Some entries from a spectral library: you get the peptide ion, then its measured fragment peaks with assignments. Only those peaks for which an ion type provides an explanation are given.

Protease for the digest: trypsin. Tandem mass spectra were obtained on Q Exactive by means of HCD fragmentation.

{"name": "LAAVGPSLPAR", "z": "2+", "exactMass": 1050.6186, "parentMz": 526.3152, "mz": [157.133, 158.092, 175.119, 185.128, 228.134, 242.149, 246.156, 256.165, 282.180, 320.691, 326.181, 343.207, 456.292, 543.324, 640.377, 697.398, 796.464, 867.503], "rel_int": [21, 9, 30, 62, 5, 6, 5, 46, 15, 10, 10, 15, 6, 6, 45, 100, 24, 20], "assignment": ["a2", "y1-NH3", "y1", "b2", "internal-AVG", "internal-AAV", "y2", "b3", "internal-LPA", "y6^2+", "y3-NH3", "y3", "y4", "y5", "y6", "y7", "y8", "y9"]}
Probability correct: 99%